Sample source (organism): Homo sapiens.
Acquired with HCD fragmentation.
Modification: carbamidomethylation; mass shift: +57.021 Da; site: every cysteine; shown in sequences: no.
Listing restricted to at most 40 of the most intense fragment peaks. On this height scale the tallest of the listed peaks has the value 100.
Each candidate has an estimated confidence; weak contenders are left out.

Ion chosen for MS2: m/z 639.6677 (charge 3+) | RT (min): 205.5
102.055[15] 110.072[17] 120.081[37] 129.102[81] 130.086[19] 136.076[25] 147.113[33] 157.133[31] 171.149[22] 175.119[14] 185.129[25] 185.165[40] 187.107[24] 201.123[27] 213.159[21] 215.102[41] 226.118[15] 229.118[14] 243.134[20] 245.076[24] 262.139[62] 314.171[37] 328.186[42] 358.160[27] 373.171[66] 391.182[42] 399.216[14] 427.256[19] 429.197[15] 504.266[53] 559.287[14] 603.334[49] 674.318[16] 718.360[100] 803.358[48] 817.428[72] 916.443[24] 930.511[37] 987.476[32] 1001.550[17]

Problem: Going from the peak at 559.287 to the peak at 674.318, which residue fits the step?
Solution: Between the peaks lies a gap of 115.031, matching aspartate (D), for which the residue mass is 115.027.

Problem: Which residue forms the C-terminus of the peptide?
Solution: K (lysine).

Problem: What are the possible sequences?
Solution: MKDLADELALVDVIEDK 99%

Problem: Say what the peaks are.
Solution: 102.06: immonium E, 129.10: y1-H2O, 130.09: y1-NH3, 147.11: y1, 157.13: int LA-CO, 185.13: int LA, 185.17: int LV-CO, 187.11: int VD-CO, 201.12: int DL-CO, 213.16: int LV, 215.10: int VD, 229.12: int DL, 243.13: int EL, 245.08: int DE, 262.14: y2, 314.17: int ELA, 328.19: int LVD, 358.16: int DEL, 373.17: y3-H2O, 391.18: y3, 427.26: int ELAL, 429.20: int LADE, 504.27: y4, 559.29: b5, 603.33: y5, 674.32: b6, 718.36: y6, 803.36: b7, 817.43: y7, 916.44: b8, 930.51: y8, 987.48: b9, 1001.55: y9

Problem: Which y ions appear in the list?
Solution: y1, y2, y3, y4, y5, y6, y7, y8 and y9.

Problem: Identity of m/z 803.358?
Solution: The peak at m/z 803.358 belongs to b7, i.e. the first 7 residues (MKDLADE), charge 1+.

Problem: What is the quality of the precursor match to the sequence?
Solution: Error in ppm: 0.0 (calculated m/z 639.6677).

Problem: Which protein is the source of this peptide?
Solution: L-lactate dehydrogenase A chain (LDHA, P00338), residues 41 to 57.